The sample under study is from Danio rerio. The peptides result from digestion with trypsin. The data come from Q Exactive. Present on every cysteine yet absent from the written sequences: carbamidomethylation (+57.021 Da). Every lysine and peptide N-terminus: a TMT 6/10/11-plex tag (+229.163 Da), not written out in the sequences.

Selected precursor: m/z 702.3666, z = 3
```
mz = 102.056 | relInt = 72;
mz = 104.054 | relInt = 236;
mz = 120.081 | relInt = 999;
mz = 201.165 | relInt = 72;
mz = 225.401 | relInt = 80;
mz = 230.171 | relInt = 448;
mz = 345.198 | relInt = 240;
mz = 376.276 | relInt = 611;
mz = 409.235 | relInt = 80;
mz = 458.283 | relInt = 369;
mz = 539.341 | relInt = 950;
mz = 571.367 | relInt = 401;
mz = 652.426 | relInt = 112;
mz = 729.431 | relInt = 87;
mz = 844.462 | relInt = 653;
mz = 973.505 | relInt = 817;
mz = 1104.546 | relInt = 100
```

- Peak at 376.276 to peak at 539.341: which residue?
  The gap equals 163.065 and corresponds to tyrosine (Y), which has a residue mass of 163.063.

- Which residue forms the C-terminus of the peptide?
  K = lysine.

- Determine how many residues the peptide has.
  It contains 14 residues.

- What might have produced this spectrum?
  DIITGDEMFSDIYK [99%]

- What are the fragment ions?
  {"102.06": "E immonium", "104.05": "M immonium", "120.08": "F immonium", "230.17": "cleaved tag", "345.20": "b1", "376.28": "y1", "458.28": "b2", "539.34": "y2", "571.37": "b3", "652.43": "y3", "729.43": "b5", "844.46": "b6", "973.51": "b7", "1104.55": "b8"}

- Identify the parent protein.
  Translationally-controlled tumor protein homolog (tpt1, Q9DGK4), residues 6 to 19.